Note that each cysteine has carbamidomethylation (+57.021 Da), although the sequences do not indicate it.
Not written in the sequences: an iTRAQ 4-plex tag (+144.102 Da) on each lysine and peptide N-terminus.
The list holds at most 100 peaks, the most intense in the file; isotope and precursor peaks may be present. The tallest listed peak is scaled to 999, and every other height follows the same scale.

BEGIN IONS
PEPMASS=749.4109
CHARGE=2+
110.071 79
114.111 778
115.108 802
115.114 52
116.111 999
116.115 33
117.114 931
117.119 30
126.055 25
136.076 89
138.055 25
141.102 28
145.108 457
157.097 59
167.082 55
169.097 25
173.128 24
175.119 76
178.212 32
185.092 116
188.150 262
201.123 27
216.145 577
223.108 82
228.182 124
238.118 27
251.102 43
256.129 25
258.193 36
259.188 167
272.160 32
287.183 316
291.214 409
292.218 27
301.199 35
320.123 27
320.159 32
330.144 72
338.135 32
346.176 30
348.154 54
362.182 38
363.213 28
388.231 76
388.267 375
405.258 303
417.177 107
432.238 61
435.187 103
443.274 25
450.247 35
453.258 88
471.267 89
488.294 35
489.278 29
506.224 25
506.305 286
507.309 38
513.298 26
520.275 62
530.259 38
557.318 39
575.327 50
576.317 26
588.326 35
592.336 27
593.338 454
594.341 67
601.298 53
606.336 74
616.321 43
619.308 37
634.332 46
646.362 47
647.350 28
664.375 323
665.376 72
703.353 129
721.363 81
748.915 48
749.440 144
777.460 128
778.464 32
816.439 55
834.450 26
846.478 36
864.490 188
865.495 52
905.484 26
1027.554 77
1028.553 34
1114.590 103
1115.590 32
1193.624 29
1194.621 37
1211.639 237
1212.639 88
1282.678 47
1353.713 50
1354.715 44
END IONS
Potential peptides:
1. AAPSYSLASTNK (confidence 99%)
Mods: only the fixed ones; Chemical formula: C60[13C]6H108N16[15N]2O21; Precursor mass error: -0.4 ppm; Matched intensity: 86%; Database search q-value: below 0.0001; Species: Mus musculus; Observed mass: 1496.807 Da; Residues whose order the peaks leave open: none
Peak identities:
y1 +K	291.214
y2 +N	405.258
y3 +T	506.305
y4 +S	593.338
y5 +A	664.375
y6 +L	777.460
y7 +S	864.490
y8 +Y	1027.554
y9 +S	1114.590
y10 +P	1211.639
y11 +A	1282.678
b1 +A	216.145
b2 +A	287.183
b4 +PS	471.267
b5 +Y	634.332
b6 +S	721.363
b7 +L	834.450
b8 +A	905.484
y2-NH3	388.231
y3-H2O	488.294
y3-NH3	489.278
y4-H2O	575.327
y4-NH3	576.317
y5-H2O	646.362
y5-NH3	647.350
y7-H2O	846.478
y10-H2O	1193.624
y10-NH3	1194.621
b4-H2O	453.258
b5-H2O	616.321
b6-H2O	703.353
b7-H2O	816.439
a1	188.150
a2	259.188
a4	443.274
a5	606.336
internal AP-CO	141.102
internal PS-CO	157.097
internal PS-H2O	167.082
internal AP	169.097
internal SL-CO	173.128
internal PS	185.092
internal SL	201.123
internal SY-CO	223.108
internal APS-H2O	238.118
internal SY	251.102
internal APS	256.129
internal SLA	272.160
internal SYS-H2O	320.123
internal PSY-H2O	330.144
internal SYS	338.135
internal PSY	348.154
internal PSYS	435.187
internal PSYSLA	619.308
imm Y	136.076
cleaved tag	145.108
tag reporter	114.111
tag reporter	115.108
tag reporter	115.114
tag reporter	116.111
tag reporter	116.115
tag reporter	117.114
tag reporter	117.119
y1 M+1	292.218
y3 M+1	507.309
y4 M+1	594.341
y5 M+1	665.376
y6 M+1	778.464
y7 M+1	865.495
y8 M+1	1028.553
y9 M+1	1115.590
y10 M+1	1212.639

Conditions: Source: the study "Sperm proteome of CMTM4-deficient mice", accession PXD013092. The sample is from Mus musculus. Sample details: material: sperm; itraq mix: Cmtm4 knockout and wild type. The protein sample was treated with trypsin for digestion. Data acquired on Q Exactive.